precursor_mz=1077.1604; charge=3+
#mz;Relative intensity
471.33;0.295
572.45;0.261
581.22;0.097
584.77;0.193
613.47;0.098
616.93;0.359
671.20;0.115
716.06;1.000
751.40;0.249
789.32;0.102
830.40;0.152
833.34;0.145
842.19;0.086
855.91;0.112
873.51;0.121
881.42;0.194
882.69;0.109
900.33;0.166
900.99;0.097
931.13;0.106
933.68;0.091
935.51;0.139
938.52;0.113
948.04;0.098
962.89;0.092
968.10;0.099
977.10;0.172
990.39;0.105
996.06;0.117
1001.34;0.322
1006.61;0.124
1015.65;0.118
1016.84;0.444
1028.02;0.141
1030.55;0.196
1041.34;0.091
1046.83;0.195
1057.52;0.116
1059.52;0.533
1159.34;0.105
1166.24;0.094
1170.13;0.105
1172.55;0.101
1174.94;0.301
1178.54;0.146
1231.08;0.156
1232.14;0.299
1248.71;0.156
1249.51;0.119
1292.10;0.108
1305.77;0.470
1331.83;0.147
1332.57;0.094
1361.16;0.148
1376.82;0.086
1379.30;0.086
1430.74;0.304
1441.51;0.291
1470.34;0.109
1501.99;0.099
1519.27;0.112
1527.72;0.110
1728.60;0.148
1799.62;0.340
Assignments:
y4	471.33
y5	572.45
y8	873.51
y11²⁺	616.93
y13	1430.74
y13²⁺	716.06
y14	1501.99
y14²⁺	751.40
y16²⁺	830.40
y18²⁺	935.51
y19²⁺	1015.65
y22²⁺	1174.94
y23²⁺	1248.71
y24²⁺	1305.77
y26²⁺	1376.82
y27²⁺	1441.51
b8	881.42
b9	938.52
b16	1728.60
b17	1799.62
b17²⁺	900.33
y22-H2O²⁺	1166.24
b16-H2O²⁺	855.91
b22-H2O²⁺	1170.13
b29-H2O²⁺	1519.27
a10	1057.52
a11	1172.55
Potential peptides: {"NAYEAANFGFDC[Carbamidomethyl]PLSAAPTPDFPGFTPQAR": "confident"}
Elemental formula: C146H205N37O45S | Calculated monoisotopic mass: 3228.4611 Da | Precursor mass error: -0.5 ppm | Measured neutral mass: 3228.459 Da | Order taken from the database: N1-Y3, F10-D11, P13-L14, S15-A16, P18-T19, P20-F22, P23-F25, P27-R30

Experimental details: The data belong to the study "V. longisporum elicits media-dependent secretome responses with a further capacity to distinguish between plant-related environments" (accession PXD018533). The sample was sourced from Verticillium longisporum. Digested with trypsin. The fragmentation method was CID, and the measurements were made on LTQ Orbitrap Velos. Fragment masses are of low resolution, good to about 0.5 m/z.